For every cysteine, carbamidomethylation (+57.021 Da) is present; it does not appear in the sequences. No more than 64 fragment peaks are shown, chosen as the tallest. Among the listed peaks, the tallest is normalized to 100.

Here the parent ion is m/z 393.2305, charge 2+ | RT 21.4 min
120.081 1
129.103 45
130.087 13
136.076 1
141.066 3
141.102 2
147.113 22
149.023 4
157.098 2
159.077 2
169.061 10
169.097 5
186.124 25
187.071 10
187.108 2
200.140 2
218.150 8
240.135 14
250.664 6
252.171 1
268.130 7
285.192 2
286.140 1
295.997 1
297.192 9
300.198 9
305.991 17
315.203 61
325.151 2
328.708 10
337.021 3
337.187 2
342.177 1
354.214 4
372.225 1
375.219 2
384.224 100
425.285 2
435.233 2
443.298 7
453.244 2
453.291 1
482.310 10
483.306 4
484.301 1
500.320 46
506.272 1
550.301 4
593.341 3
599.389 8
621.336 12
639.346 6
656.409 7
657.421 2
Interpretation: EGVGKPAK
Assignment confidence: near certain
Mods: none | Precursor mass error: +2.7 ppm | Intensity explained: 85% | Bonds covered: 7 of 7 | Precursor neutral mass: 784.446 Da | Order not shown by the fragments: none
What each peak is:
y1 147.11
y2 218.15
y3 315.20
y4 443.30
y5 500.32
y5^2 250.66
y6 599.39
y6^2 300.20
y7 656.41
y7^2 328.71
b2 187.07
b3 286.14
b7 639.35
y1-H2O 129.10
y1-NH3 130.09
y2-H2O 200.14
y3-H2O 297.19
y4-H2O 425.29
b2-H2O 169.06
b3-H2O 268.13
b4-H2O 325.15
b5-H2O 453.24
b6-H2O 550.30
b7-H2O 621.34
a2 159.08
precursor-H2O^2 384.22
internal PA-CO 141.10
internal GV 157.10
internal PA 169.10
internal GK 186.12
internal VGK 285.19
internal GKPA 354.21

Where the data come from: The biological material was derived from Homo sapiens. Note that fragmentation was by HCD.